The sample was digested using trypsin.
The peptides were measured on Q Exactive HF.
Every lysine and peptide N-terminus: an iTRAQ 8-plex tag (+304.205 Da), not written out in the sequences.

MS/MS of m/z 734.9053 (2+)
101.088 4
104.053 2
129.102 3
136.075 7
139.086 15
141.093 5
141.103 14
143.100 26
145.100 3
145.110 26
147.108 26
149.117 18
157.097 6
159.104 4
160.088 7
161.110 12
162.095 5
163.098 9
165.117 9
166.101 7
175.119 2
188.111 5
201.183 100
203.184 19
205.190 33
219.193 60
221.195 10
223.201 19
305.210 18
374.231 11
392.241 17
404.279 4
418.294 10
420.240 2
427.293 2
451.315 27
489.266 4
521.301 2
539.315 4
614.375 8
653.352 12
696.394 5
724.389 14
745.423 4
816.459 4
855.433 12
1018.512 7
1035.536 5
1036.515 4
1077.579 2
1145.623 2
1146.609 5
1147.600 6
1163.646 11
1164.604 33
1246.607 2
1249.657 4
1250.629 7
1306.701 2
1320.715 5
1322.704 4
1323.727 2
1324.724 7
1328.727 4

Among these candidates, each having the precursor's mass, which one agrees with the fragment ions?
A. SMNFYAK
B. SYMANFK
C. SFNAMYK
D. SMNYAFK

Option C.

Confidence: firm
Explained peaks:
ion	m/z
imm. M	104.053
imm. Y	136.075
tag ion	305.210
b1	392.241
y1	451.315
b2-18	521.301
b2	539.315
y2	614.375
b3	653.352
a4	696.394
b4	724.389
y3	745.423
y4	816.459
b5	855.433
b6	1018.512
y6	1077.579